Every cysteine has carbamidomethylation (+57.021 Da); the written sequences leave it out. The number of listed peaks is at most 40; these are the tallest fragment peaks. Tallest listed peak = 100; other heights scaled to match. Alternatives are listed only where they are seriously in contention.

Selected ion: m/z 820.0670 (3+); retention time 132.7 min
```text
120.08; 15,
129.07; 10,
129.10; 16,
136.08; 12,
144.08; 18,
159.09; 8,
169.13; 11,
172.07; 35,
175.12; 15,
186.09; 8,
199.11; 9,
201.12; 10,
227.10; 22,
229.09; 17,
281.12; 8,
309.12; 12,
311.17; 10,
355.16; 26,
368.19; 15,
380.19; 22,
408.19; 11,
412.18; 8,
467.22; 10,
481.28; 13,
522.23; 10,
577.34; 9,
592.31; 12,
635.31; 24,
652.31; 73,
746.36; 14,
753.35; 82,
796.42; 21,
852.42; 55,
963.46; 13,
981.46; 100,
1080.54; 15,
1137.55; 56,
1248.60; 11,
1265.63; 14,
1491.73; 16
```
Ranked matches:
1. [Carbamyl]-QGPVNLLSDPEQGVEVTGQYER | 60%
Labelled peaks:
```text
120.08; 15 "unassigned",
129.07; 10 "unassigned",
129.10; 16 "unassigned",
136.08; 12 "imm(Y)",
144.08; 18 "a1",
159.09; 8 "unassigned",
169.13; 11 "unassigned",
172.07; 35 "b1",
175.12; 15 "y1",
186.09; 8 "internal QG",
199.11; 9 "internal PE-CO",
201.12; 10 "internal LS",
227.10; 22 "internal PE",
229.09; 17 "b2",
281.12; 8 "unassigned",
309.12; 12 "b3-NH3",
311.17; 10 "internal PVN",
355.16; 26 "internal PEQ",
368.19; 15 "internal GPVN",
380.19; 22 "unassigned",
408.19; 11 "b4-NH3",
412.18; 8 "internal PEQG",
467.22; 10 "y3",
481.28; 13 "unassigned",
522.23; 10 "b5-NH3",
577.34; 9 "unassigned",
592.31; 12 "unassigned",
635.31; 24 "b6-NH3",
652.31; 73 "y5",
746.36; 14 "y13++",
753.35; 82 "y6",
796.42; 21 "unassigned",
852.42; 55 "y7",
963.46; 13 "y8-H2O",
981.46; 100 "y8",
1080.54; 15 "y9",
1137.55; 56 "y10",
1248.60; 11 "y11-NH3",
1265.63; 14 "y11",
1491.73; 16 "y13"
```

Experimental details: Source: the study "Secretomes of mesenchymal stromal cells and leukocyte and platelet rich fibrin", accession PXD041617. Organism: Homo sapiens. The study compares the secreted proteome of human bone marrow mesenchymal stromal cells with that of leukocyte- and platelet-rich fibrin, an established growth-factor therapy, in the context of wound healing and regeneration. Conditioned media from three donors per group were analysed by label-free quantitative proteomics, with an additional pooled sample per group. Conditions of this sample: material: L-PRF conditioned medium; extract: conditioned medium, 3 kDa ultrafiltration. Proteolysis: trypsin. Instrument and fragmentation method: LTQ Orbitrap Elite, HCD.